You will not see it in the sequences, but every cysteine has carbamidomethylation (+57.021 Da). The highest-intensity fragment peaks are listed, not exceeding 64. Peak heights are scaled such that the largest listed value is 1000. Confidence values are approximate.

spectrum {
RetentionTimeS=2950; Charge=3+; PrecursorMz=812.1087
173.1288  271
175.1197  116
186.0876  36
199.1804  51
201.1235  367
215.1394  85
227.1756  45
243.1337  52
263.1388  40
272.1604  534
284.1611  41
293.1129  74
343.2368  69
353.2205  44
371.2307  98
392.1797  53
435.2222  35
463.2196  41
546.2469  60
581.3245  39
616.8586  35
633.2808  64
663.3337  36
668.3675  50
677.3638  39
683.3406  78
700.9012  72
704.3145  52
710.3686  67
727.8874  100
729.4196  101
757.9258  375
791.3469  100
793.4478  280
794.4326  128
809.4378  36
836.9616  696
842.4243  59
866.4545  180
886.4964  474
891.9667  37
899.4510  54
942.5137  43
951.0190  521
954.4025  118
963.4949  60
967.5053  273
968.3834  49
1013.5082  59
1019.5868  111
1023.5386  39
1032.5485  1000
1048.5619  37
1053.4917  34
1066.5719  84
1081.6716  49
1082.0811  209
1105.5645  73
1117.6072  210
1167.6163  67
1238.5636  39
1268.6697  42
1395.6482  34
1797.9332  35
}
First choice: SLAVYEVSAGGPAGRPYTVATVIR (high, 99%)
Calculated mass: 2433.3016 Da | Mass error: +1.1 ppm | Backbone bonds with an ion: 13 of 23 | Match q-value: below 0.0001 | From protein: Acyl-CoA thioesterase-like N-terminal HotDog domain-containing protein (FRAAL3459, Q0RK56) | Protein positions: 275-298 | Species: Frankia alni | Residues whose order the peaks leave open: S1-L2, P12-A13, G14-R15, P16-I23
Labelled peaks:
173.1288 a2
175.1197 y1
186.0876 AGG internal
201.1235 b2
263.1388 VY internal
272.1604 b3
293.1129 YE internal
343.2368 a4
353.2205 b4-H2O
371.2307 b4
392.1797 VYE internal
435.2222 YTVA internal
463.2196 AVYE internal
616.8586 y11 2+
663.3337 b6
700.9012 y13 2+
729.4196 y14 2+
757.9258 y15 2+
793.4478 y16 2+
836.9616 y17 2+
886.4964 y18 2+
942.5137 y19-NH3 2+
951.0190 y19 2+
1019.5868 y9
1023.5386 y20-H2O 2+
1032.5485 y20 2+
1082.0811 y21 2+
1117.6072 y22 2+

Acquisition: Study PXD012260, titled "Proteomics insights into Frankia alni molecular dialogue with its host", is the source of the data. The sample material stems from Frankia alni ACN14a. The digest was prepared with trypsin. Instrument for these spectra: Q Exactive.